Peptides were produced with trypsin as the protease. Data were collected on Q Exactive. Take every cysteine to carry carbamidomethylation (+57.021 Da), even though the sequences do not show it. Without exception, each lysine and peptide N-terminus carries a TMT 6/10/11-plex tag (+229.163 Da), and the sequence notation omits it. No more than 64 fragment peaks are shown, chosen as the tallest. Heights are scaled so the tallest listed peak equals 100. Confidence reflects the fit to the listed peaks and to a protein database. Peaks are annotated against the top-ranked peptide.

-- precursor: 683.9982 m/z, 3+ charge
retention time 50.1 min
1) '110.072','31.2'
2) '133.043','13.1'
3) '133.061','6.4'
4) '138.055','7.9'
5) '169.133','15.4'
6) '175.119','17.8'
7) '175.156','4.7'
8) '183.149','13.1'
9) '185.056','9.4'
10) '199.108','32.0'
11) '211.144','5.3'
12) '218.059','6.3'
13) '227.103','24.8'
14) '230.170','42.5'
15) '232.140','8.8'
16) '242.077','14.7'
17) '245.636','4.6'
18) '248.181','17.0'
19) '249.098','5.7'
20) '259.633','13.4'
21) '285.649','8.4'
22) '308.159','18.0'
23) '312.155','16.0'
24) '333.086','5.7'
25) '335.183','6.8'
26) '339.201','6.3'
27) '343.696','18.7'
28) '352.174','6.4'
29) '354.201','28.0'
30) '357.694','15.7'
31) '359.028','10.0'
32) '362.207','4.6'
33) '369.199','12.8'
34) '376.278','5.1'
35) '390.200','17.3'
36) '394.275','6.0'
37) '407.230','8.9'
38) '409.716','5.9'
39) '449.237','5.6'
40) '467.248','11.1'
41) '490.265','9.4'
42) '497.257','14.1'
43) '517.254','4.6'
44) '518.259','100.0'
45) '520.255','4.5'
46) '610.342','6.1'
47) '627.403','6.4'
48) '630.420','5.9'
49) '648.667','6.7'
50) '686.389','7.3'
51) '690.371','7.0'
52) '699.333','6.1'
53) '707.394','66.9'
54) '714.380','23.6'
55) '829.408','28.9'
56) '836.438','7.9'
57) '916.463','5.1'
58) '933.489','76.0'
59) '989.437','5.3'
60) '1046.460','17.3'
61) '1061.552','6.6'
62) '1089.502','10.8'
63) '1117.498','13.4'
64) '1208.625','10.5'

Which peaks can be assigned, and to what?
175.119 is y_1, 232.140 is y_2, 369.199 is y_3, 497.257 is y_4, 610.342 is y_5, 707.394 is y_6, 354.201 is y_6 2+, 836.438 is y_7, 933.489 is y_8, 467.248 is y_8 2+, 1061.552 is y_10, 390.200 is b_1, 518.259 is b_2, 714.380 is b_4, 829.408 is b_5, 989.437 is b_6, 1046.460 is b_7, 1117.498 is b_8, 352.174 is y_3-NH3, 690.371 is y_6-NH3, 409.716 is y_7-H2O 2+, 916.463 is y_8-NH3, 362.207 is a_1, 490.265 is a_2, 686.389 is a_4, 1089.502 is a_8, 183.149 is internal PI-CO, 199.108 is internal PE-CO, 211.144 is internal PI, 218.059 is internal CG, 227.103 is internal PE, 312.155 is internal PVD, 333.086 is internal DCG, 339.201 is internal PIQ, 110.072 is imm H, 133.043 is imm C(cam), 230.170 is cleaved tag

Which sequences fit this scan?
CQPVDCGAPEPIQHGR [0.99]

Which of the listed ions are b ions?
b1, b2, b4, b5, b6, b7 and b8.

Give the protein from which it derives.
Complement C1s subcomponent (C1S, Q0VCX1), residues 354 to 369.

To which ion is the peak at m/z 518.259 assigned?
The peak at m/z 518.259 comes from b_2, that is, the first 2 residues (CQ), charge 1+.

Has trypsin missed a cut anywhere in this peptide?
No missed cleavages.